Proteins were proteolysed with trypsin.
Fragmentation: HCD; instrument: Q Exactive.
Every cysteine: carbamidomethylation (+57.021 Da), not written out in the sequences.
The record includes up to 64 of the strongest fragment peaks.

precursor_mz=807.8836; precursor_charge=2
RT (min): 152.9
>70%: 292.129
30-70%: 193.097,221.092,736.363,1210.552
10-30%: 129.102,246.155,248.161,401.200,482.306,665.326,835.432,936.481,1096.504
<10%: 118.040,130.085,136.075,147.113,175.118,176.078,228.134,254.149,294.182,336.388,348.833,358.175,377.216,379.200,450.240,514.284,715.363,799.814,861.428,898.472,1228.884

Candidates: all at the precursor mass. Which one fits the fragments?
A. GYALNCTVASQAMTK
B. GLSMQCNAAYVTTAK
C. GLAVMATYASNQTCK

GYALNCTVASQAMTK, listed as A.

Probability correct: 99%
What each peak is: y(1) 147.11 | y(2) 248.16 | y(3) 379.20 | y(4) 450.24 | y(6) 665.33 | y(7) 736.36 | y(8) 835.43 | y(9) 936.48 | y(10) 1096.50 | y(11) 1210.55 | b(2) 221.09 | b(3) 292.13 | y(1)-18 129.10 | y(1)-17 130.09 | a(2) 193.10 | int(LN) 228.13 | Imm-Y 136.08